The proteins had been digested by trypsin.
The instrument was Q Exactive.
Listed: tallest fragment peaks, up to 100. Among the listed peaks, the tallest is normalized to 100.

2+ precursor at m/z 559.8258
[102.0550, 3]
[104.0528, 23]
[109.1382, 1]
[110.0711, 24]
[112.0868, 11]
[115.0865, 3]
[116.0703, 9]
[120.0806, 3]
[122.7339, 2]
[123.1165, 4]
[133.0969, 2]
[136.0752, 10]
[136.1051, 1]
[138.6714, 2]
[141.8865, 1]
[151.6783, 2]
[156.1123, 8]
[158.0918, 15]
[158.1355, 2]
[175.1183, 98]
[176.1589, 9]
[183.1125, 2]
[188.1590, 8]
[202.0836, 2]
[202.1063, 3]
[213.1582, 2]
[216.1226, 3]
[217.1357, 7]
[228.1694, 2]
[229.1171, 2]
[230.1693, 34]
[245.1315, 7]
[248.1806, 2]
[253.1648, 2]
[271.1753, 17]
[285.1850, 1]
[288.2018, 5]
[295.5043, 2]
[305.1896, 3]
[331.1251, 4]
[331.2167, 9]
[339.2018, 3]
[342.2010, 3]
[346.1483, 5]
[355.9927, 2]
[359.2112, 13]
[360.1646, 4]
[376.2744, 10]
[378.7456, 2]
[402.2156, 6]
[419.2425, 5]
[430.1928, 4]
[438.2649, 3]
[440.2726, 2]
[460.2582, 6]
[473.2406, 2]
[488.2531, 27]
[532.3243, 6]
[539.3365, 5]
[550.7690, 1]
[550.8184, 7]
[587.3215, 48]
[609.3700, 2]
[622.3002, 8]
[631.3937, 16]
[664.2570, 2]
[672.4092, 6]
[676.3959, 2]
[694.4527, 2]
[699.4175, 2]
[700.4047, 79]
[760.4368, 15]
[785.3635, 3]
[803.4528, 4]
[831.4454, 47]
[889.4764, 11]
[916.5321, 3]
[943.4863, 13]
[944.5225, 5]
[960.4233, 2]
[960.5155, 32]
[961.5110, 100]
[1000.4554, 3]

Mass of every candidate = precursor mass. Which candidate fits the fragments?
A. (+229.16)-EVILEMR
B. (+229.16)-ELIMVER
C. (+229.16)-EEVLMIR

Chosen: C ((+229.16)-EEVLMIR).

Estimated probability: 99%
Ion assignments: 175.1183 [y1 +R], 288.2018 [y2 +I], 419.2425 [y3 +M], 532.3243 [y4 +L], 631.3937 [y5 +V], 760.4368 [y6 +E], 359.2112 [b1 +(+229.16)-E], 488.2531 [b2 +E], 587.3215 [b3 +V], 700.4047 [b4 +L], 831.4454 [b5 +M], 944.5225 [b6 +I], 158.0918 [y1-NH3], 271.1753 [y2-NH3], 402.2156 [y3-NH3], 331.2167 [a1], 460.2582 [a2], 672.4092 [a4], 803.4528 [a5], 916.5321 [a6], 550.8184 [parent-H2O^2+], 213.1582 [int. VL], 217.1357 [int. LM-CO], 229.1171 [int. EV], 245.1315 [int. LM], 342.2010 [int. EVL], 473.2406 [int. EVLM], 102.0550 [imm E], 104.0528 [imm M], 112.0868 [imm R-NH3], 230.1693 [whole tag]